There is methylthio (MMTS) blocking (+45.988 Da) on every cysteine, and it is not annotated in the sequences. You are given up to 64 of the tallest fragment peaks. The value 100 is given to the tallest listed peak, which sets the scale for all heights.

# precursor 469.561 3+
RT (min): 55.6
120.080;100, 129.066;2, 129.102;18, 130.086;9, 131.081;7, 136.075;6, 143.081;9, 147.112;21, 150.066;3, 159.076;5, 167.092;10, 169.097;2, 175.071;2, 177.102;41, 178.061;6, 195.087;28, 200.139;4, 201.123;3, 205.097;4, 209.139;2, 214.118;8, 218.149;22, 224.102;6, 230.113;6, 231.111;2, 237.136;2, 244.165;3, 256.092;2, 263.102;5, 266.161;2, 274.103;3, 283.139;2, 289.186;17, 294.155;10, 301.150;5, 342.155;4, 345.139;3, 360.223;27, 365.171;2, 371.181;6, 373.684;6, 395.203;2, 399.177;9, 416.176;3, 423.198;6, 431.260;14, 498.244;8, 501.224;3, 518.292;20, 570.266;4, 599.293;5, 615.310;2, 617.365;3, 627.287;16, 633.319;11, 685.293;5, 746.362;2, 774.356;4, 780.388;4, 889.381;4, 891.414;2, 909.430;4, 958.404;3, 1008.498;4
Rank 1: GFGHVEFDSAAAAK
Confidence in the match: confident
Elemental formula: C63H91N17O20
Calculated mass: 1405.6626 Da
Share of listed intensity explained: 88%
Backbone bonds with an ion: 11 of 13
Neutral mass: 1405.661 Da
Fragment assignments: 120.08 is imm. F, 177.10 is a(2), 195.09 is GH internal, 360.22 is y(4), 218.15 is y(2), 147.11 is y(1), 518.29 is y(6), 129.10 is y(1)-H2O, 289.19 is y(3), 627.29 is b(6), 431.26 is y(5), 633.32 is y(7), 294.16 is GHV internal, 167.09 is GH-CO internal, 399.18 is b(4), 143.08 is AA internal, 130.09 is y(1)-NH3, 498.24 is b(5), 214.12 is AAA internal, 131.08 is SA-CO internal, 230.11 is SAA internal, 371.18 is a(4), 423.20 is GHVE internal, 301.15 is SAAA internal, 159.08 is SA internal, 599.29 is a(6), 263.10 is FD internal, 909.43 is y(9), 774.36 is b(7), 780.39 is y(8), 200.14 is y(2)-H2O, 205.10 is b(2), 1008.50 is y(10), 889.38 is b(8), 342.16 is FGH internal, 958.40 is b(9)-H2O, 201.12 is y(2)-NH3, 345.14 is DSAA internal, 274.10 is DSA internal, 256.09 is DSA-H2O internal, 209.14 is HV-CO internal, 891.41 is y(9)-H2O, 615.31 is y(7)-H2O, 746.36 is a(7), 237.14 is HV internal

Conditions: In terms of species, the sample is from Marchantia polymorpha. Digestion of the proteins employed trypsin. MS2 spectra: HCD, acquired on Orbitrap Exploris 480.